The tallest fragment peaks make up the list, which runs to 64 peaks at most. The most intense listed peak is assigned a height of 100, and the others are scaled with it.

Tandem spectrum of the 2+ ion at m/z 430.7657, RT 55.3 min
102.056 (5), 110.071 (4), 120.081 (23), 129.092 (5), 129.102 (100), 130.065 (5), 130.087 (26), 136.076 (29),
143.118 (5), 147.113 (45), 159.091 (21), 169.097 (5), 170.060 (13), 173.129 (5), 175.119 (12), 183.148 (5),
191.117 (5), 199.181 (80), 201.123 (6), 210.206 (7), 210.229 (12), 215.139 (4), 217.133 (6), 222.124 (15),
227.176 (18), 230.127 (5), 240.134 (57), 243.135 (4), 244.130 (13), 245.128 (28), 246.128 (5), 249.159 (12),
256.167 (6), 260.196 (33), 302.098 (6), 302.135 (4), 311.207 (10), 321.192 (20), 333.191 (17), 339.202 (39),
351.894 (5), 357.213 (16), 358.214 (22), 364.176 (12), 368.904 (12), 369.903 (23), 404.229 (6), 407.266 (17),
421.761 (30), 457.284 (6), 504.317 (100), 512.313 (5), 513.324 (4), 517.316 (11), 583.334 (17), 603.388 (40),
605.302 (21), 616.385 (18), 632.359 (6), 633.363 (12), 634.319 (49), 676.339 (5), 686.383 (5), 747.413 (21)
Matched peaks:
| m/z | ion |
|---|---|
| 147.113 | y1 |
| 260.196 | y2 |
| 407.266 | y3 |
| 504.317 | y4 |
| 603.388 | y5 |
| 357.213 | b3 |
| 129.102 | y1-18 |
| 130.087 | y1-17 |
| 240.134 | b2-18 |
| 339.202 | b3-18 |
| 102.056 | a1 |
| 421.761 | precursor-18^2 |
| 358.214 | internal PFL |
| 457.284 | internal VPFL |
| 120.081 | imm F |
ID: EKVPFLK
Reliability: almost certain
Mods: none | Calculated mass: 859.5167 Da | Share of listed intensity explained: 47% | Measured neutral mass: 859.517 Da | Residues whose order the peaks leave open: E1-K2

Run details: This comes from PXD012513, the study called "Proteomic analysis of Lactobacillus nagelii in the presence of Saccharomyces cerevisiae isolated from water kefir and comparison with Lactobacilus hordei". Experimental condition: organism: Liquorilactobacillus hordei; strain: TMW 1.1822; material: whole culture cells; treatment: none (single culture); time: 10 hour; medium: water kefir medium. Protein cleavage by trypsin. The instrument was Q Exactive HF, and the fragmentation method was HCD.